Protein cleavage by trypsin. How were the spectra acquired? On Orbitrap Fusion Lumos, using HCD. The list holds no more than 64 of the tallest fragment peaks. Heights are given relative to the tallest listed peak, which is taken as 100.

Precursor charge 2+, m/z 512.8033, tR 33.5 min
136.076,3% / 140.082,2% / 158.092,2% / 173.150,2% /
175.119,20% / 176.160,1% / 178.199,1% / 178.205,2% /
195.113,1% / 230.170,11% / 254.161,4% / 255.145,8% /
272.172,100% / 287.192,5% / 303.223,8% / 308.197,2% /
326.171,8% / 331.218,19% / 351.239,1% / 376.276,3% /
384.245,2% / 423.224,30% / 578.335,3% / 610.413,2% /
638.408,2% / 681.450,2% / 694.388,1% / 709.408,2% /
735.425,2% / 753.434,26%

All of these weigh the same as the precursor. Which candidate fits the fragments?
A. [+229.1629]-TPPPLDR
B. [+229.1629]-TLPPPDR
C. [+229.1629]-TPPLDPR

Candidate C.

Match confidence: 95%
Peak identities:
* 175.119 = y1
* 272.172 = y2
* 694.388 = y6
* 331.218 = b1
* 638.408 = b4
* 753.434 = b5
* 158.092 = y1-NH3
* 254.161 = y2-H2O
* 255.145 = y2-NH3
* 735.425 = b5-H2O
* 303.223 = a1
* 610.413 = a4
* 195.113 = internal-PP
* 308.197 = internal-PPL
* 326.171 = internal-PLD
* 423.224 = internal-PPLD
* 230.170 = tag ion